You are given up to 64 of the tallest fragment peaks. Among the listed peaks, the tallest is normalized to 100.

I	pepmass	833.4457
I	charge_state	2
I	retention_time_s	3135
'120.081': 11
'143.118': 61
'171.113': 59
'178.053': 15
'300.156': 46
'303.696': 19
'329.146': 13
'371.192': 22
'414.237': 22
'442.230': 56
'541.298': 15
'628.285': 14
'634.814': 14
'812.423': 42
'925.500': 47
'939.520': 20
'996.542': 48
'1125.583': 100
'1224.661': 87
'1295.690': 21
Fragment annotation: [(812.423, "y6+"), (925.500, "y7+ +I"), (996.542, "y8+ +A"), (1125.583, "y9+ +E"), (1224.661, "y10+ +V"), (1295.690, "y11+ +A"), (171.113, "b2+ +GI"), (300.156, "b3+ +E"), (371.192, "b4+ +A"), (442.230, "b5+ +A"), (541.298, "b6+ +V"), (143.118, "a2+"), (414.237, "a5+")]
Top hit: GIEAAVEAITEQLH[+57.0215]K, toss-up, 45% or GIEAAVEAITE[+57.0215]QLHK, long shot, 30%
Same sequence; the site is what is uncertain.
Neutral mass: 1664.877 Da

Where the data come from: Sample: Amycolatopsis mediterranei S699. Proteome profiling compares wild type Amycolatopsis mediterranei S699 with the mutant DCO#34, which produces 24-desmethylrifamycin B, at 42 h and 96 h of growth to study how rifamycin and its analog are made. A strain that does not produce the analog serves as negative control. The digestion used trypsin. Mass spectrometer used: Q Exactive.